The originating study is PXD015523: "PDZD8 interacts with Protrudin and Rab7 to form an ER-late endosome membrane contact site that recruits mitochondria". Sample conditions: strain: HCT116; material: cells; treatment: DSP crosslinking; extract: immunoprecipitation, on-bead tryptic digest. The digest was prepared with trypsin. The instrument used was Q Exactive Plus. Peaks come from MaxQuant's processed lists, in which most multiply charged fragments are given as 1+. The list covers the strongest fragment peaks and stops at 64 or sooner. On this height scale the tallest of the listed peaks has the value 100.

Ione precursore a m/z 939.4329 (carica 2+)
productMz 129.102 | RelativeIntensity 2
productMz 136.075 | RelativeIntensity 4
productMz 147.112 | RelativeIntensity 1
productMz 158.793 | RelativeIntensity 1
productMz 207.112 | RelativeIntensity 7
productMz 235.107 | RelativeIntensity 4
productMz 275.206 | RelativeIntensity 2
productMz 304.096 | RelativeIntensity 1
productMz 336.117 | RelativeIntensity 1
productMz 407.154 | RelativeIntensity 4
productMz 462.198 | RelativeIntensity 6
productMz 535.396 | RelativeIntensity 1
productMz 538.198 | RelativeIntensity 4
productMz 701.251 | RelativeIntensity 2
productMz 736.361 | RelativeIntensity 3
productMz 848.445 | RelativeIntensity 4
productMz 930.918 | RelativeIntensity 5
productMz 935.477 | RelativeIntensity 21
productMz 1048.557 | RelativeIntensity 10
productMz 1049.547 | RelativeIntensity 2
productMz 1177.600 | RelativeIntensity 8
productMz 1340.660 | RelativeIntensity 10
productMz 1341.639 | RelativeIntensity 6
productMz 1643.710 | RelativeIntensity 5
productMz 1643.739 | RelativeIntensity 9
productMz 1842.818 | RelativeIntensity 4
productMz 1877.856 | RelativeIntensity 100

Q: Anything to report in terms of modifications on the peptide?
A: No, none.

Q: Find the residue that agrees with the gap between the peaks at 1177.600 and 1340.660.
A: They sit 163.060 apart, and that matches tyrosine (Y) (residue mass 163.063).

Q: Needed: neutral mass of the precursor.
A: It comes to 1876.851 Da, via (m/z − 1.00728) × 2.

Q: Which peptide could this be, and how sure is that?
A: AYGDMYELSTNTQEKK (prob. 99%)

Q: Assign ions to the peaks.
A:
ion	m/z
prec	1877.856
y8	935.477
y9	1048.557
y11	1340.660
y14	1643.739
y10	1177.600
a2	207.112
prec-17^2+	930.918
b4	407.154
b2	235.107
immonium Y	136.075
b5	538.198
y7	848.445
y12^2+	736.361
y2	275.206
b6	701.251
y1-18	129.102
internal YGD	336.117
y1	147.112
internal GDM	304.096

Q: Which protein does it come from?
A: Regulator of microtubule dynamics protein 2 (RMDN2, Q96LZ7), residues 223 to 238.

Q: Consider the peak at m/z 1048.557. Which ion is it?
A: m/z 1048.557 corresponds to y9, i.e. the last 9 residues (LSTNTQEKK), charge 1+.